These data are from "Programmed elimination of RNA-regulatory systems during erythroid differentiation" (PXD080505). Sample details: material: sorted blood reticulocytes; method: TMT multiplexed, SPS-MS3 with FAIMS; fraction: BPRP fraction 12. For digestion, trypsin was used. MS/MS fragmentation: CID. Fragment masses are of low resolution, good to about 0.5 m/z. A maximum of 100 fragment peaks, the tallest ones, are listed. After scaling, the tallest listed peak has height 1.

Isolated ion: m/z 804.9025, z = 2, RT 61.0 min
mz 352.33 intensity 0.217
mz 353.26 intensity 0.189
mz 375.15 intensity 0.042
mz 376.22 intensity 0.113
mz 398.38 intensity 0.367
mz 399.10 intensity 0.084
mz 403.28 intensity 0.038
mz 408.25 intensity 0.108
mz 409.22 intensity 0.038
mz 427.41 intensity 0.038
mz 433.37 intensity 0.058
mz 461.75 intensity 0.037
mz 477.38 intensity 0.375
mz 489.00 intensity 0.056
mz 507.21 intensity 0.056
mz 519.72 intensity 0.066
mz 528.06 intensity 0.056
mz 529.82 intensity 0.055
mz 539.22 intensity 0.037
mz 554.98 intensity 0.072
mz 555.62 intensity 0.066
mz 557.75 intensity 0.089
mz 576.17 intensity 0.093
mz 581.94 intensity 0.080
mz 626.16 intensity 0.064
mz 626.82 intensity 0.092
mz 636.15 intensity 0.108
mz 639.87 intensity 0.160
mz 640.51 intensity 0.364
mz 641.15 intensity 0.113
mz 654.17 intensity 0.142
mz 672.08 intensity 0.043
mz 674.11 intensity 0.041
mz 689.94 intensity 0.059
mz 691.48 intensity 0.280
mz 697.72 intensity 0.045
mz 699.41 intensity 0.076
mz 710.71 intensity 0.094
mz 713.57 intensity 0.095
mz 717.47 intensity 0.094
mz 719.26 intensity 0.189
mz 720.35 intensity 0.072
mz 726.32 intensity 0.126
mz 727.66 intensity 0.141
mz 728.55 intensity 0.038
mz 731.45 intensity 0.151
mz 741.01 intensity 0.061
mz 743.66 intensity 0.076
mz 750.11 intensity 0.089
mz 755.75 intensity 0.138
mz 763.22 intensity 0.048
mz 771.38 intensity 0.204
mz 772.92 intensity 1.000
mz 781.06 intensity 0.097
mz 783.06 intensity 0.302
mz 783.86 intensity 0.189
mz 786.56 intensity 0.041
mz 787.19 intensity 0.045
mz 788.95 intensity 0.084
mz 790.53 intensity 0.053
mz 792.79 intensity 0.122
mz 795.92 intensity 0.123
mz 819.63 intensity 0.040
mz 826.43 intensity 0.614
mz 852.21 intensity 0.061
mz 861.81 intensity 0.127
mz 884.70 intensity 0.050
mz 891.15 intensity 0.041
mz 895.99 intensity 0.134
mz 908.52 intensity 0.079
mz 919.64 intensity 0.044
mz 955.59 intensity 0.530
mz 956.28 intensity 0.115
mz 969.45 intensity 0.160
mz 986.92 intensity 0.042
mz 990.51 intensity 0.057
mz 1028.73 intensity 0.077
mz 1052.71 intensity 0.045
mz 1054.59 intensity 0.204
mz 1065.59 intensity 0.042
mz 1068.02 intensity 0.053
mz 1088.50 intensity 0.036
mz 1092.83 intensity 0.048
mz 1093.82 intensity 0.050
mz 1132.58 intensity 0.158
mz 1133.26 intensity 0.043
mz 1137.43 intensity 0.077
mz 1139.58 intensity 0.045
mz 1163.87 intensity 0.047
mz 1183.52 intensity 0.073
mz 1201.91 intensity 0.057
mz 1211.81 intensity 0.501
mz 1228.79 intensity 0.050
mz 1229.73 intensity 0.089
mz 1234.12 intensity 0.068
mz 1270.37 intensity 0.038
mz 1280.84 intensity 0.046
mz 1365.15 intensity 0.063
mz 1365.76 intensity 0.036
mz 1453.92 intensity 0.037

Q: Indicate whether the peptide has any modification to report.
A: Yes - oxidation on M4 and a TMT 6/10/11-plex tag on K10.

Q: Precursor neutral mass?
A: That works out to 1607.790 Da: (m/z − 1.00728) × 2.

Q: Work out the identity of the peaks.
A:
m/z 376.22: y1
m/z 477.38: y2
m/z 640.51: y3
m/z 826.43: y4
m/z 955.59: y5
m/z 1054.59: y6
m/z 731.45: y9^2+
m/z 408.25: b3
m/z 654.17: b5
m/z 969.45: b7
m/z 1132.58: b8
m/z 795.92: prec-H2O^2+
m/z 409.22: b3 13C

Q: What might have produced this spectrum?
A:
- FPYM[Oxidation]VEWYTK[TMT6plex], probability 99%

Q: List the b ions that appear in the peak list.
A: b3, b5, b7 and b8.

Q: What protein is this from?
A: Cytosolic 5'-nucleotidase 3A (Nt5c3a, Q9D020, Mus musculus), residues 141 to 150 (shared; other genes: 1).

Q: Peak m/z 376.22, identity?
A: m/z 376.22 is identified as y1, representing the last residue (K), charge 1+.